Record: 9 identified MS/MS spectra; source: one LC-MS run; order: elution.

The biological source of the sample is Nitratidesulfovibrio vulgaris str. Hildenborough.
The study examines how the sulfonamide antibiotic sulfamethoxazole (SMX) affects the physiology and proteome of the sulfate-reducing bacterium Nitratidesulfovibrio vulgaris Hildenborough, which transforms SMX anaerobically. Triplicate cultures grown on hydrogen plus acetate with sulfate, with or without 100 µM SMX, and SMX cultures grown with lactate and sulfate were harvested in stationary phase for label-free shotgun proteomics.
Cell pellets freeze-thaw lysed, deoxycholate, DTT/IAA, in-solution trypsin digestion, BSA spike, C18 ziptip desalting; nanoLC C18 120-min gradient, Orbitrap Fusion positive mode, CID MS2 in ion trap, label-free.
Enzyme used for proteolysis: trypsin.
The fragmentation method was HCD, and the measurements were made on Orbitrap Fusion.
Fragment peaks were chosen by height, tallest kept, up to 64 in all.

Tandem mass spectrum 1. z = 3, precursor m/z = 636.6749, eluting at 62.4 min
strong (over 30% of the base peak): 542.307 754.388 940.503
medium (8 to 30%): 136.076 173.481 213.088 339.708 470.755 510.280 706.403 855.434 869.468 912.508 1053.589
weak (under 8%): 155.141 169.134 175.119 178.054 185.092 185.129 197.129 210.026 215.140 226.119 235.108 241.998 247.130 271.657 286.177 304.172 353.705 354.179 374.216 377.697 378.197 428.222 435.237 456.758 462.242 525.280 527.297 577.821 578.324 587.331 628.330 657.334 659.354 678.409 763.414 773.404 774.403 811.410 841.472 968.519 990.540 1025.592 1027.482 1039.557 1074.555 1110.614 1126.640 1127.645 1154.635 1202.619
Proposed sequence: RPQQPVYAITPDPAAQR
Posterior probability: 99%
Peak annotations: y1 175.119; y3 374.216; y5 542.307; y5^2 271.657; y6 657.334; y7 754.388; y7^2 377.697; y8 855.434; y8^2 428.222; y9 968.519; y10 1039.557; y11 1202.619; b4 510.280; b5^2 304.172; b6 706.403; b6^2 353.705; b7 869.468; b7^2 435.237; b8 940.503; b8^2 470.755; b9 1053.589; b9^2 527.297; b10 1154.635; b10^2 577.821; y5-17 525.280; b4-17^2 247.130; b8-17^2 462.242; a6 678.409; a7 841.472; a8 912.508; a9 1025.592; a10 1126.640; int(PV-28) 169.134; int(PD-28) 185.092; int(AI) 185.129; int(PV) 197.129; int(PD) 213.088; int(IT) 215.140; int(PQ) 226.119; int(YA) 235.108; int(AIT) 286.177; int(PQQ) 354.179; immonium Y 136.076; b10^2 iso1 578.324; a10 iso1 1127.645

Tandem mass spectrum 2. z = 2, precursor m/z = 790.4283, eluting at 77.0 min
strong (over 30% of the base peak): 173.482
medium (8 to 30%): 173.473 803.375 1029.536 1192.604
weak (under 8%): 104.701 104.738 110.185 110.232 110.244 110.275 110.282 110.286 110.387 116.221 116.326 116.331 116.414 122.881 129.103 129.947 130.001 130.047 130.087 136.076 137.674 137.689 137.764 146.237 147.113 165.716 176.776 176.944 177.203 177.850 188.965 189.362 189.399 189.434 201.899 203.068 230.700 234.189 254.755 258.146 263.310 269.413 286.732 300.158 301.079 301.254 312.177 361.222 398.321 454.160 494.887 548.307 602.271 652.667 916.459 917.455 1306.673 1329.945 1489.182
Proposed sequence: (pyro)-QPLTDHQILYLQK
Posterior probability: 90%
Peak annotations: y1 147.113; b7 803.375; b8 916.459; b9 1029.536; b10 1192.604; y1-18 129.103; y1-17 130.087; y2-17 258.146; immonium Y 136.076

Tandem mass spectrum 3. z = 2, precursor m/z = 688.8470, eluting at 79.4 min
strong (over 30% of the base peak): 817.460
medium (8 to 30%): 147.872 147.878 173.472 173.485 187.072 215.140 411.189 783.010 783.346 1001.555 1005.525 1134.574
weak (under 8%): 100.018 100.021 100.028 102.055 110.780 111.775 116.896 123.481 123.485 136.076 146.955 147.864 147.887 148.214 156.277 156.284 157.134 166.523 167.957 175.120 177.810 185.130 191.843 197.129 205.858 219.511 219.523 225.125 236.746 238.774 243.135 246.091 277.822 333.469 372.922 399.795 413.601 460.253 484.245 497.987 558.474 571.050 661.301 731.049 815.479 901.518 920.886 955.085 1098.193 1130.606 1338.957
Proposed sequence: ELEGMPFIEGVR
Posterior probability: 90%
Peak annotations: y1 175.120; y4 460.253; y7 817.460; y9 1005.525; y10 1134.574; b2 243.135; b2-18 225.125; b4-18 411.189; a1 102.055; a2 215.140

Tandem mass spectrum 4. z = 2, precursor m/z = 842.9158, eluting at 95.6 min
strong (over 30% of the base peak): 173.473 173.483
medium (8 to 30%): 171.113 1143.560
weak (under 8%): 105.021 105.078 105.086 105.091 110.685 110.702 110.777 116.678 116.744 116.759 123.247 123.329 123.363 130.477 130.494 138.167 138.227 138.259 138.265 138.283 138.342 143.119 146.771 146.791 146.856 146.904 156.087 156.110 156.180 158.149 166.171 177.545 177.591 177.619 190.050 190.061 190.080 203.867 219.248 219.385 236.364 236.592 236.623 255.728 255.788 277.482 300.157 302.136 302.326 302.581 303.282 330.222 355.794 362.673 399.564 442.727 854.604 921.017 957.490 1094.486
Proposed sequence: VAELEGEGLC(cam)GYIFK
Posterior probability: 90%
Peak annotations: y8 957.490; y10 1143.560; b2 171.113; b3 300.157; a2 143.119

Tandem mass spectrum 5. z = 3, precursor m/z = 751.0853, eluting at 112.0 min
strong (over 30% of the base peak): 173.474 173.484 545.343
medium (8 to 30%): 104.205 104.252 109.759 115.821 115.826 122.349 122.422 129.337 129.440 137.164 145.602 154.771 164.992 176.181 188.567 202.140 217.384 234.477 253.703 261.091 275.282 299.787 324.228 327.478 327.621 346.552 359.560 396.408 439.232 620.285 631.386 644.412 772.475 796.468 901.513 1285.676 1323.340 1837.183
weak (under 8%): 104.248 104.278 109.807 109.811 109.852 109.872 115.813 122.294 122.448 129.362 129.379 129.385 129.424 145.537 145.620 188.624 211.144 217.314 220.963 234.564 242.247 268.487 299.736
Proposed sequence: MELPILVVAPDTAEQVSAIVR
Posterior probability: 90%
Peak annotations: y5 545.343; y6 644.412; y7 772.475; y8 901.513; y12 1285.676; b2 261.091; b7 796.468

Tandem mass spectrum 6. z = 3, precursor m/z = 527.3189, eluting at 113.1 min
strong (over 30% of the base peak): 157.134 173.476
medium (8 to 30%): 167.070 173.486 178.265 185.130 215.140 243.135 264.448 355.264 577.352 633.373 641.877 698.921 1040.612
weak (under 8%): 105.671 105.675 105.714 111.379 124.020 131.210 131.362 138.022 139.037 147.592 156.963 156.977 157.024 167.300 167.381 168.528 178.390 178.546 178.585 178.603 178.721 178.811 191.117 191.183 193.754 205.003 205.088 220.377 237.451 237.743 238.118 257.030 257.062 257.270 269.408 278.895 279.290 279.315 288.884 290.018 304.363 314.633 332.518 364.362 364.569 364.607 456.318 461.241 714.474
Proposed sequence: ALLELDAELRPVLK
Posterior probability: 90%
Peak annotations: y4 456.318; y9 1040.612; y10^2 577.352; y11^2 641.877; b2 185.130; a2 157.134

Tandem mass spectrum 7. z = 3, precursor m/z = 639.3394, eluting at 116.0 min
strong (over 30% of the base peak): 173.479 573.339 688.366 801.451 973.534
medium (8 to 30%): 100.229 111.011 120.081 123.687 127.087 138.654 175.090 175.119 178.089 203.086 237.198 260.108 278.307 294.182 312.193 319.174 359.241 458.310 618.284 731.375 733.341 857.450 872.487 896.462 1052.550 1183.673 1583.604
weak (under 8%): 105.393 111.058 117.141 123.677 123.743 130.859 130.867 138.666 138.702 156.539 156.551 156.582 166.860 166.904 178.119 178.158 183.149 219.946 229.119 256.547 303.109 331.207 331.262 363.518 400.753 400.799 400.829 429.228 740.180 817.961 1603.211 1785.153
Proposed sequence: AMGITC(cam)VPLTALDDVLAR
Posterior probability: 99%
Peak annotations: y1 175.119; y3 359.241; y4 458.310; y5 573.339; y6 688.366; y7 801.451; y8 872.487; y9 973.534; y11 1183.673; b2 203.086; b3 260.108; b7 733.341; a2 175.090; int(PLT-18) 294.182; int(PLT) 312.193

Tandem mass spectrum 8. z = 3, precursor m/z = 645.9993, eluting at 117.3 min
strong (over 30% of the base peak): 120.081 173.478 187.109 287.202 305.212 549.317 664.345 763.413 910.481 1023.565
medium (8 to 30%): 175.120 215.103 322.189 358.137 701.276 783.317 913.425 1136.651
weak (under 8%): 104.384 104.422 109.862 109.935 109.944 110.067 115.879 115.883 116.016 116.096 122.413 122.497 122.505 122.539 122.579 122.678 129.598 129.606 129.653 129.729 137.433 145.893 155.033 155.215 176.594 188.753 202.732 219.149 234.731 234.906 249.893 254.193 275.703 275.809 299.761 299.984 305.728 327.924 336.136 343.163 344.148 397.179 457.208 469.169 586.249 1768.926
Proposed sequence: DVENQDVLLFVDNIFR
Posterior probability: 99%
Peak annotations: y1 175.120; y2 322.189; y4 549.317; y5 664.345; y6 763.413; y7 910.481; y8 1023.565; y9 1136.651; b2 215.103; b3 344.148; b5 586.249; b6 701.276; b8 913.425; b7-17 783.317; a2 187.109; int(VEN) 343.163; int(NQD) 358.137; int(NQDV) 457.208; immonium F 120.081

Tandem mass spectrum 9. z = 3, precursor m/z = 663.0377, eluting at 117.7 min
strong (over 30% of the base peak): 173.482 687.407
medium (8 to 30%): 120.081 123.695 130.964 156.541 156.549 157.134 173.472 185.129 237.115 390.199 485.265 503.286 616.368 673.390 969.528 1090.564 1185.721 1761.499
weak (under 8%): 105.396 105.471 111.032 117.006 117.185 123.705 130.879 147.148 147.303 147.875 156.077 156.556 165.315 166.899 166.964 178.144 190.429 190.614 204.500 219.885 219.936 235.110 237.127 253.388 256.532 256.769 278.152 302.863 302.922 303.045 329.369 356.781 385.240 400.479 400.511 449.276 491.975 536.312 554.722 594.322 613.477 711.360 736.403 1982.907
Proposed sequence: LAAGVAHEINNPLAIINEK
Posterior probability: 90%
Peak annotations: y3 390.199; y4 503.286; y5 616.368; y6 687.407; y8^2 449.276; b2 185.129; b11 1090.564; a2 157.134